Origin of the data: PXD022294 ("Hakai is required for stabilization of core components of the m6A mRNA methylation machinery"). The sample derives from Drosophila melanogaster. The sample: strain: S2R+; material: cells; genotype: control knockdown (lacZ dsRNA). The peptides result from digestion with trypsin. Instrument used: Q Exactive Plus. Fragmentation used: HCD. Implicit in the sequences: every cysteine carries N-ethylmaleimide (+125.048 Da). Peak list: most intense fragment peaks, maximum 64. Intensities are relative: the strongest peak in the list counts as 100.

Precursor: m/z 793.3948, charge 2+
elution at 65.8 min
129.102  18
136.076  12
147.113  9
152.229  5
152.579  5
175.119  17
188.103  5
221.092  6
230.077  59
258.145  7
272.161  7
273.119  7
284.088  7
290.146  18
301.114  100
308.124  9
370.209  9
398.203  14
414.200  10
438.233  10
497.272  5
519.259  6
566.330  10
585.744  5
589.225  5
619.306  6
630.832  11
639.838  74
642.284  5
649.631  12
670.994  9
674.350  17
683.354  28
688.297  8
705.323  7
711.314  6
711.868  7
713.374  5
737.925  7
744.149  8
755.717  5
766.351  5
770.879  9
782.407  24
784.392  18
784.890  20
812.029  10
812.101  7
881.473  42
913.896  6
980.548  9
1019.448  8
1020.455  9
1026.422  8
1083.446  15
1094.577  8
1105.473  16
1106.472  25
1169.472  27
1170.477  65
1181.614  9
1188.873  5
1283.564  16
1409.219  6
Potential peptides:
  YGSPSNVVSEKYQK (prob. 99%)
Modified residues: none; Cleavages seen: 11 of 13; Protein match: GH01576p (msk, Q86NK4); Species: Drosophila melanogaster
Fragment annotation:
  147.113 y1
  438.233 y3
  566.330 y4
  782.407 y6
  881.473 y7
  980.548 y8
  1094.577 y9
  1181.614 y10
  639.838 y11^2+
  683.354 y12^2+
  711.868 y13^2+
  221.092 b2
  308.124 b3
  705.323 b7
  1020.455 b10
  129.102 y1-H2O
  258.145 y2-NH3
  630.832 y11-H2O^2+
  674.350 y12-H2O^2+
  589.225 b6-NH3
  688.297 b7-NH3
  784.392 parent-H2O^2+
  784.890 parent-NH3^2+
  398.203 PSNV internal
  497.272 PSNVV internal
  136.076 imm(Y)
Further peaks fit a co-eluting peptide: NDAISGGSDM[+15.9949]TLDDR [z=2] - y1 175.119, b2 230.077, y2 290.146, b3 301.114, b4 414.200, y5 619.306, y11 1169.472